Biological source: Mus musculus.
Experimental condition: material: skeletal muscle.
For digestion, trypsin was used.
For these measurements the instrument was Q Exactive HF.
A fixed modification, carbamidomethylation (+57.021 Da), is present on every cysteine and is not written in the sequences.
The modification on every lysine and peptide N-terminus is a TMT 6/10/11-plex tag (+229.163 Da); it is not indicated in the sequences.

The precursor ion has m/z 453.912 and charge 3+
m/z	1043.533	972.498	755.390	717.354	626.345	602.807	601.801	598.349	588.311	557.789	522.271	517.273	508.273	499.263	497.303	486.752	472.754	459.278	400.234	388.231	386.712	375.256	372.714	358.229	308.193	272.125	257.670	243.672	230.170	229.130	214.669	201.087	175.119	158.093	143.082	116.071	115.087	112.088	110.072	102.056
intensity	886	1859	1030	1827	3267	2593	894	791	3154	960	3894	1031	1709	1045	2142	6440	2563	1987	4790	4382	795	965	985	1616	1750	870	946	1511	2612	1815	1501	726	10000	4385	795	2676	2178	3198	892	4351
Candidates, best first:
  QREEAEAAAR: 99%
Chemical formula: C52[13C]4H95N18[15N]O20 | Bonds covered: 9 of 9 | Protein: Neurofilament heavy polypeptide (Nefh, P19246) | Neutral mass: 1358.714 Da | Residues whose order the peaks leave open: none
Ions assigned: y1 (175.119) | b6^2 (486.752) | y1-NH3 (158.093) | y4 (388.231) | Imm-E (102.056) | b7^2 (522.271) | b3-NH3 (626.345) | Imm-R-NH3 (112.088) | y6 (588.311) | intact tag (230.170) | AA-CO internal (115.087) | b2-NH3 (497.303) | b6 (972.498) | y7 (717.354) | y2-NH3 (229.130) | b1 (358.229) | y5-H2O (499.263) | y5 (517.273) | b4-NH3 (755.390) | b8^2 (557.789) | b2^2 (257.670) | b7 (1043.533) | AEA internal (272.125) | b4^2 (386.712) | AA internal (143.082) | EA internal (201.087)